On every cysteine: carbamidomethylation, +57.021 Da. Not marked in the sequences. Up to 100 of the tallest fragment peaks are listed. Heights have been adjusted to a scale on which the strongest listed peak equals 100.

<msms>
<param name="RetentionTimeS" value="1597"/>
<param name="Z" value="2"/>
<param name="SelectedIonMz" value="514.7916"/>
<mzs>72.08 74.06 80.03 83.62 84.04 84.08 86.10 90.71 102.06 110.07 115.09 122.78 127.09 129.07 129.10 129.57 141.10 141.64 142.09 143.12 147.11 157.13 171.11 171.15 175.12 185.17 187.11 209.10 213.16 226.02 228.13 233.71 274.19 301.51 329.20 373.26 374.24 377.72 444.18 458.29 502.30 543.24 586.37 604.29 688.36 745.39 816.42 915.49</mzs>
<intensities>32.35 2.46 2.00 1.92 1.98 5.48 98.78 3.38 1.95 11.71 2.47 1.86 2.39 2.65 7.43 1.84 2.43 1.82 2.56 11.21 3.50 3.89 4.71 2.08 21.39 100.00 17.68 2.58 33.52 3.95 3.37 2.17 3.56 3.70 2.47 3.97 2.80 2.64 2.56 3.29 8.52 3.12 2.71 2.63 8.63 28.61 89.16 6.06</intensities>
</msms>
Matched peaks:
ion	m/z
imm V	72.08
imm E-H2O	84.04
imm L/I	86.10
imm E	102.06
internal-AG	129.07
internal-VA-CO	143.12
internal-VA	171.11
y1	175.12
a2	185.17
b2	213.16
internal-VAG	228.13
y2	274.19
y3	373.26
y4	502.30
y6	688.36
y7	745.39
y8	816.42
y9	915.49
Call: IVAGGEEVVR
Probability: 99%
PTMs: none | Precursor error: +2.4 ppm | Matched intensity: 81% | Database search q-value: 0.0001 | Protein: TerD family protein (OGH68_24290, A0ABY6IBB1) | Position in protein: 116-125 | Protein's organism: Streptomyces peucetius | Measured neutral mass: 1027.569 Da | Order not fixed by the main ion series: G5-E6

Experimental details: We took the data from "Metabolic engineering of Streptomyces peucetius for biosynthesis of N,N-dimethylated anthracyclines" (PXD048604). The biological material was derived from Streptomyces peucetius subsp. caesius. Protease used: trypsin. Measured on Q Exactive HF (HCD).